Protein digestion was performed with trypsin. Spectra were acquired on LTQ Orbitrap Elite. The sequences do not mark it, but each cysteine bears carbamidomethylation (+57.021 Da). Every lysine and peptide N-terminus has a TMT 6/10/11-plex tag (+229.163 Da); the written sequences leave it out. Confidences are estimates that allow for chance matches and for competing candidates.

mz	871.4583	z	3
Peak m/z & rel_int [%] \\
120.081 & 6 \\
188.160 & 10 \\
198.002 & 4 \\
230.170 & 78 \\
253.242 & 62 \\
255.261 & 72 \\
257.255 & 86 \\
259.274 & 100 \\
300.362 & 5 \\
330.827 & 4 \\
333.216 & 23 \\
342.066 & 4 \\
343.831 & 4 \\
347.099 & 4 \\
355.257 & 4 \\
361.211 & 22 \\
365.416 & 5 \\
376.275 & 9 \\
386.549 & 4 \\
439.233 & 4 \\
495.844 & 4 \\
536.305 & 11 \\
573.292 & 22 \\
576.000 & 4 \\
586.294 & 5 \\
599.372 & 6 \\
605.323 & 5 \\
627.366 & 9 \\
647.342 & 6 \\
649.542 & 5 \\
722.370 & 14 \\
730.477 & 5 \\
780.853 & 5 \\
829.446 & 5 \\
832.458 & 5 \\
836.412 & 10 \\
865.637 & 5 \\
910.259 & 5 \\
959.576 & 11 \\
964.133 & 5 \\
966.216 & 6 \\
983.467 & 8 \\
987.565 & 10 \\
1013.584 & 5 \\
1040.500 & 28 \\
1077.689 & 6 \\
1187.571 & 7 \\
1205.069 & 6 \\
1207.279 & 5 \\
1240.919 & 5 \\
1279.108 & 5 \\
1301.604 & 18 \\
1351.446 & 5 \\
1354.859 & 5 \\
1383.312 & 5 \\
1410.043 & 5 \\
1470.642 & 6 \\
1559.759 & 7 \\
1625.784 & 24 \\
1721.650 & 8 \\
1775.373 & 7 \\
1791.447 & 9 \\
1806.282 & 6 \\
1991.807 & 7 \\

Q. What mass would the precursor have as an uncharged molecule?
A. 2611.353 Da, where the mass equals 3 times (m/z − 1.00728).

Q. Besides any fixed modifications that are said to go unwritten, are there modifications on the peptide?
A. No modification to report.

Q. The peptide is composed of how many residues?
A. It contains 17 residues.

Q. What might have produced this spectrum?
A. MPDGKPLNNFGFNGECK
Assignment confidence: very high, 99%

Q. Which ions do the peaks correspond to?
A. 230.170 (whole tag) | 1040.500 (y7+) | 1625.784 (y12+) | 333.216 (a1+) | 361.211 (b1+) | 573.292 (b3+) | 1301.604 (y9+) | 722.370 (y4+) | 536.305 (y2+) | 959.576 (a5+) | 836.412 (y5+) | 987.565 (b5+) | 376.275 (y1+) | 627.366 (internal PDGK) | 983.467 (y6+) | 1187.571 (y8+) | 120.081 (F immonium) | 647.342 (y3-H2O+) | 586.294 (internal PLNNF) | 347.099 (internal GEC)

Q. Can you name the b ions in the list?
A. b1, b3 and b5.

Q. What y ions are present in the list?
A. y1, y2, y4, y5, y6, y7, y8, y9 and y12.

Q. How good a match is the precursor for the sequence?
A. m/z calculated: 871.4571. Resulting error: +1.3 ppm.